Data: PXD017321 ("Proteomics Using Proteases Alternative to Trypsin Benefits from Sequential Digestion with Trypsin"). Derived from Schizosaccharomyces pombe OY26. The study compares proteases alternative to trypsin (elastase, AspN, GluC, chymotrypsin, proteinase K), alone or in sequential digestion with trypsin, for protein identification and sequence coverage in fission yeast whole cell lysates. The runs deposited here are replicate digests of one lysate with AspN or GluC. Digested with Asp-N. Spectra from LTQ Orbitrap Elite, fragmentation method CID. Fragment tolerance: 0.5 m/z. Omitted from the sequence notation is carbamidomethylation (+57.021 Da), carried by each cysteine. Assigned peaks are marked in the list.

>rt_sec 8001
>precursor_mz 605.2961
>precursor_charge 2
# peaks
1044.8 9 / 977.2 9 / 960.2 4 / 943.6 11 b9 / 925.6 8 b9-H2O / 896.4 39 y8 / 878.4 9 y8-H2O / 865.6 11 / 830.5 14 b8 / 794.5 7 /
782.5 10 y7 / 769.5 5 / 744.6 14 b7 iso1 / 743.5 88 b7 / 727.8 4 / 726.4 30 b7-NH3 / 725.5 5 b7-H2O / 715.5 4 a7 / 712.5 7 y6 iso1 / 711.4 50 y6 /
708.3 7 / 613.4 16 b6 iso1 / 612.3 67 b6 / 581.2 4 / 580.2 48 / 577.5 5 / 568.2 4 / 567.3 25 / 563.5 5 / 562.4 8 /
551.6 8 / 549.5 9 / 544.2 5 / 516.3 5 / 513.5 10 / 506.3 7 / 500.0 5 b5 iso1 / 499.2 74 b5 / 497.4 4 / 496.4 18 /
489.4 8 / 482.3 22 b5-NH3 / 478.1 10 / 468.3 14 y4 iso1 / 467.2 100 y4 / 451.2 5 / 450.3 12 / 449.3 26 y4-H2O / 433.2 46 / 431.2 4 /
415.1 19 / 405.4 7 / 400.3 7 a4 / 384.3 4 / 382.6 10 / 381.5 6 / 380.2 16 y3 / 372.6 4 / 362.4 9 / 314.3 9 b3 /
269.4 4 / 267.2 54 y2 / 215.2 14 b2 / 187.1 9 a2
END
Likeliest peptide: DVVNAIMSLTM[Oxidation]
ID confidence: almost certain, 99%
Alternative assignments: n/a
Modified residues: oxidation on M11
Molecular formula: C50H88N12O18S2
Monoisotopic mass: 1208.5781 Da
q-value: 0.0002
Organism: Schizosaccharomyces pombe
Neutral mass: 1208.578 Da
Order taken from the database: D1-V2, T10-M11